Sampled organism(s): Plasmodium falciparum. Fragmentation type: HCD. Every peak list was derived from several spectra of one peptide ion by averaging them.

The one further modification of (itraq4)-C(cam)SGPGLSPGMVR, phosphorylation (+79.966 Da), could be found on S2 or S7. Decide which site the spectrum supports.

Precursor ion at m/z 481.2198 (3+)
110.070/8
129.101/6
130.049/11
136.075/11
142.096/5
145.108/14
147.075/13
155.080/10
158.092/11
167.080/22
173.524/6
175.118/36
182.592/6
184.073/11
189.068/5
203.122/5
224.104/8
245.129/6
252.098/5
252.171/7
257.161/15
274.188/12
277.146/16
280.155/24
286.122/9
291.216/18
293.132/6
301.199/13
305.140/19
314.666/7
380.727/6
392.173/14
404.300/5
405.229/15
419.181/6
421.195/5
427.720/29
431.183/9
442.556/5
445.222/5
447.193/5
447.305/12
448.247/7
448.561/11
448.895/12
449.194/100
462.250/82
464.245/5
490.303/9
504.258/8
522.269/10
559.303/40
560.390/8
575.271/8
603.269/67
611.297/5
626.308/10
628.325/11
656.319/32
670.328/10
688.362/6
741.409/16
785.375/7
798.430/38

Agreement with b2 at 392.173, b3 at 449.194 and b5 at 603.269 is found for S7 but not for S2. Site assignment: S7 ((itraq4)-C(cam)SGPGLS(ph)PGMVR).

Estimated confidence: 99%
Fragment ions: 145.108 whole tag, 155.080 int(GP), 158.092 y1-NH3, 175.118 y1, 189.068 int(GM), 257.161 y2-NH3, 274.188 y2, 277.146 a1, 280.155 y5++, 286.122 int(PGM), 305.140 b1, 314.666 y6-H3PO4++, 392.173 b2, 405.229 y3, 421.195 a3, 431.183 b3-H2O, 445.222 y4-NH3, 448.247 y9-H3PO4++, 448.561 p-H3PO4+++, 448.895 p-H3PO4+++ iso1, 449.194 b3, 462.250 y4, 559.303 y5, 575.271 a5, 603.269 b5, 628.325 y6-H3PO4, 741.409 y7-H3PO4, 785.375 b7-H3PO4, 798.430 y8-H3PO4